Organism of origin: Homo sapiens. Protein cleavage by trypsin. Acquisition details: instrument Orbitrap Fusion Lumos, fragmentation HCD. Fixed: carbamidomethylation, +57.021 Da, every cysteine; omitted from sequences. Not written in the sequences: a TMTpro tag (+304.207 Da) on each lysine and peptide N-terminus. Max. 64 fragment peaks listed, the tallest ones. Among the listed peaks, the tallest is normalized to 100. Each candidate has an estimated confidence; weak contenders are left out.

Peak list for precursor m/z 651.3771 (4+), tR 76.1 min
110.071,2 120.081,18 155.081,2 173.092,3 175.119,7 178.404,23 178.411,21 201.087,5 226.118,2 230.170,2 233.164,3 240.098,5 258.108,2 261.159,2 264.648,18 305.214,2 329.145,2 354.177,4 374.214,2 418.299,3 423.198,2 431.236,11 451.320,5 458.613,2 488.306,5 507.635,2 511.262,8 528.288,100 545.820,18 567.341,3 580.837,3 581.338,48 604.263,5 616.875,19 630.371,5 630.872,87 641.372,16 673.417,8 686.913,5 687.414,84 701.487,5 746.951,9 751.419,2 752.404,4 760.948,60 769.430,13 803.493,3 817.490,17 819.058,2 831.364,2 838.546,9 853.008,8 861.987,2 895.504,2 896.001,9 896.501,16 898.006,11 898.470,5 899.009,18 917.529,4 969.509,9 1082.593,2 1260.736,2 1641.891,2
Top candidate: LLGIHHDAVIFLAEQLPGAQR
P(correct): 99%
Modifications: only the fixed ones | Formula: C113[13C]7H193N31[15N]2O31 | Theoretical neutral mass: 2601.4716 Da | Matched intensity: 77% | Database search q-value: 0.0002 | Source protein: Histone-lysine N-methyltransferase 2B (KMT2B, Q9UMN6) | Neutral mass: 2601.479 Da
Ion assignments: 175.12 = y1+; 374.21 = y3+; 431.24 = y4+; 528.29 = y5+; 264.65 = y5++; 641.37 = y6+; 769.43 = y7+; 898.47 = y8+; 969.51 = y9+; 1082.59 = y10+; 418.30 = b1+; 701.49 = b4+; 838.55 = b5+; 488.31 = b6++; 545.82 = b7++; 581.34 = b8++; 1260.74 = b9+; 630.87 = b9++; 687.41 = b10++; 458.61 = b10+++; 760.95 = b11++; 507.64 = b11+++; 817.49 = b12++; 853.01 = b13++; 917.53 = b14++; 511.26 = y5-NH3+; 752.40 = y7-NH3+; 155.08 = int(PG); 173.09 = int(AE-CO); 201.09 = int(AE); 226.12 = int(PGA); 233.16 = int(IF-CO); 240.10 = int(EQ-H2O); 258.11 = int(EQ); 261.16 = int(IF); 329.15 = int(AEQ); 354.18 = int(PGAQ); 423.20 = int(HDAV); 110.07 = immonium H; 120.08 = immonium F; 305.21 = intact tag